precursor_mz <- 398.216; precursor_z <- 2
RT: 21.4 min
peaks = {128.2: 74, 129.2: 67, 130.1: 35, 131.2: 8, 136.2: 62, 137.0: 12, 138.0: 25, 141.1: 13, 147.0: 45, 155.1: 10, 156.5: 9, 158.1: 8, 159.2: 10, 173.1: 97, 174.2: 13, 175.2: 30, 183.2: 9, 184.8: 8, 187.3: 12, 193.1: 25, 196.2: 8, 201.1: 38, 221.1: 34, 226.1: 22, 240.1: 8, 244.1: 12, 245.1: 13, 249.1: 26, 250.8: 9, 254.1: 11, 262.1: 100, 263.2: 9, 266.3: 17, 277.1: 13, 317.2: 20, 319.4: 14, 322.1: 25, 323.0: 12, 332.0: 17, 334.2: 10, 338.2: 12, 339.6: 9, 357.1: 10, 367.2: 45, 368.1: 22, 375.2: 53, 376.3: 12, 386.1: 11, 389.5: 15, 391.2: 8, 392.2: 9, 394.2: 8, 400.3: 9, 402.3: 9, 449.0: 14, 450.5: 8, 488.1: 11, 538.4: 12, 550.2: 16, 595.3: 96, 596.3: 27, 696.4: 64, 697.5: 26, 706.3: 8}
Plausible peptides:
1) VTGYLDK (firm, 99%)
PTMs: none; Explained intensity: 46%; Cleavages seen: 6 of 6; Neutral mass: 794.417 Da; Order not shown by the fragments: none
Fragment annotation:
mz,ion
136.2,imm(Y)
147.0,y1
173.1,a2
183.2,b2-H2O
201.1,b2
240.1,b3-H2O
244.1,y2-H2O
245.1,y2-NH3
262.1,y2
375.2,y3
376.3,y3 isotope
389.5,p-H2O++
538.4,y4
595.3,y5
596.3,y5 isotope
696.4,y6
697.5,y6 isotope

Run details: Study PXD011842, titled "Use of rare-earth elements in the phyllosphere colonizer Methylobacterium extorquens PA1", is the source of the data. Organism: Methylorubrum extorquens PA1. Recorded for this sample: strain: PA1; material: bacterial cells. The protease used was trypsin. Instrument: Orbitrap Fusion; fragmentation: HCD. Expect fragment mass errors of up to 0.5 m/z.